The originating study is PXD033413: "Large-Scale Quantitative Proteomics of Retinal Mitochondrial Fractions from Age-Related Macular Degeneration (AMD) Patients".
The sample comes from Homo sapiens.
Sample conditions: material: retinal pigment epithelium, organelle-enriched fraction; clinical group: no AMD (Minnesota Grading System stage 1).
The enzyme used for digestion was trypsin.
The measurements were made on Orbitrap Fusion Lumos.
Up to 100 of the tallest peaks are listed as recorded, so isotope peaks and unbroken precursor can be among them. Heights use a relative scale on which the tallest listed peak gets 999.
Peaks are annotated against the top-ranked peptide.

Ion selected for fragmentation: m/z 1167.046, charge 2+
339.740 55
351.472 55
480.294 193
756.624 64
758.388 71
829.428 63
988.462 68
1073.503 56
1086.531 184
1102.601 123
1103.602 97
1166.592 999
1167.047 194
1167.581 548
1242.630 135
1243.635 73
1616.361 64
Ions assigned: 480.294 y4, 758.388 y6 +YD, 829.428 y7 +A, 1086.531 y9 +WA, 1242.630 y11 +GV, 1167.047 p(2+), 1243.635 y11 13C
Candidates, best first: {"TSPTQESC[+57.0215]TVGVWAAYDPVHK": "90%"}
Modifications: carbamidomethylation on C8
Chemical formula: C102H153N27O34S
Calculated monoisotopic mass: 2332.0794 Da
Explained intensity: 30%
Bond coverage: 5 of 20
Protein match: Zinc finger FYVE domain-containing protein 1 (ZFYVE1, Q9HBF4)